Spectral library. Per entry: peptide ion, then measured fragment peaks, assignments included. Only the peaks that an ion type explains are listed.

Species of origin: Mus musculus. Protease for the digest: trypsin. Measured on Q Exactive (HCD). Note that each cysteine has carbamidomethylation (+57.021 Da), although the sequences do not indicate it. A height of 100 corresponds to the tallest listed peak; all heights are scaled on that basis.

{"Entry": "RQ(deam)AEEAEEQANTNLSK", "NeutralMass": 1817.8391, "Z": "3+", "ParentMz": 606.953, "peaks": [[129.1020, 41, "y1-H2O+"], [130.0858, 17, "y1-NH3+"], [147.1123, 17, "y1+"], [234.1441, 33, "y2+"], [286.1502, 12, "b2+"], [347.2280, 15, "y3+"], [486.2300, 23, "b4+"], [615.2706, 90, "b5+"], [676.3596, 33, "y6+"], [686.3083, 87, "b6+"], [730.3674, 15, "y7-NH3+"], [747.4001, 57, "y7+"], [787.3561, 26, "a7+"], [815.3528, 100, "b7+"], [875.4559, 24, "y8+"], [1004.4954, 22, "y9+"]]}
Confidence in the match: secure

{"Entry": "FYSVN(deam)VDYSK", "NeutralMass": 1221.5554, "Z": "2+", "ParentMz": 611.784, "peaks": [[120.0803, 100, "F immonium"], [129.1014, 15, "y1-H2O+"], [136.0749, 96, "Y immonium"], [147.1118, 12, "y1+"], [159.1119, 10, "internal SV-CO"], [187.1065, 9, "internal SV"], [234.1434, 17, "y2+"], [251.1014, 6, "internal YS"], [283.1426, 62, "a2+"], [311.1370, 14, "b2+"], [330.1276, 15, "internal N(deam)VD"], [380.1582, 14, "b3-H2O+"], [397.2064, 16, "y3+"], [398.1699, 6, "b3+"], [493.1880, 5, "internal N(deam)VDY"], [512.2323, 17, "y4+"], [726.3280, 39, "y6+"], [825.3954, 6, "y7+"], [912.4260, 27, "y8+"]]}
Confidence in the match: probable